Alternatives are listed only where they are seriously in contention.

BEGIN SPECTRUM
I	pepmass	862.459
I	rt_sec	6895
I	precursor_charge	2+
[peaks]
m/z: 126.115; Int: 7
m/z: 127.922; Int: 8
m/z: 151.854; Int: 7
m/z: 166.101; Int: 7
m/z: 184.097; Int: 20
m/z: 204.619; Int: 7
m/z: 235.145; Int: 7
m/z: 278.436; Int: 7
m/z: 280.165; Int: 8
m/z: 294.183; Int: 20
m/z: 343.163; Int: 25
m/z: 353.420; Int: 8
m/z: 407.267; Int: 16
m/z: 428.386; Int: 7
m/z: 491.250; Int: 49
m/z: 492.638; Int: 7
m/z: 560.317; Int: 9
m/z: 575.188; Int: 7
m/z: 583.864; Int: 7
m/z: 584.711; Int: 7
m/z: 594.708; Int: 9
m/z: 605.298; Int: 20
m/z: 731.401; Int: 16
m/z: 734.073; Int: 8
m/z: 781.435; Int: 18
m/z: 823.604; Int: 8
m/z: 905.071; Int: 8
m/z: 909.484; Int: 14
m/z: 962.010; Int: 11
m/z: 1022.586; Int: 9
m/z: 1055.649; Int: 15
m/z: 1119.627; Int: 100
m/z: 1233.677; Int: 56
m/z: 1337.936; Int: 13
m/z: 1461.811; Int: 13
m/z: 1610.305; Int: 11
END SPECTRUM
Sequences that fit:
  VYK(succ)NPIQGM(ox)AVIFK | 99%
Formula: C80H126N18O22S; Intensity explained: 65%; Taxon: Saccharomyces cerevisiae; Precursor neutral mass: 1722.903 Da; Residues the ladder does not order: V1-Y2, G8-V11, F13-K14
Annotated peaks: a2 235.145; y2 294.183; internal K(succ)N 343.163; y3 407.267; b3 491.250; y10++ 560.317; b4 605.298; y12++ 731.401; y7 781.435; y8 909.484; y9 1022.586; y10 1119.627; y11 1233.677; y12 1461.811

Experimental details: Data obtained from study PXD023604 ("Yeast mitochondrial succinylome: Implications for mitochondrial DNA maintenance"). Taxon: Saccharomyces cerevisiae. The study maps lysine succinylation of proteins in purified mitochondria of Saccharomyces cerevisiae. Mitoplasts from wild type and an LSC1 deletion strain (succinyl-CoA ligase subunit) were analysed in biological triplicates, with anti-succinyllysine enrichment and a protein background aliquot. Recorded for this sample: material: mitochondria (mitoplasts); genotype: wild type; extract: anti-succinyllysine enrichment. Proteolysis: trypsin. Mass spectrometer LTQ Orbitrap Elite, fragmentation HCD.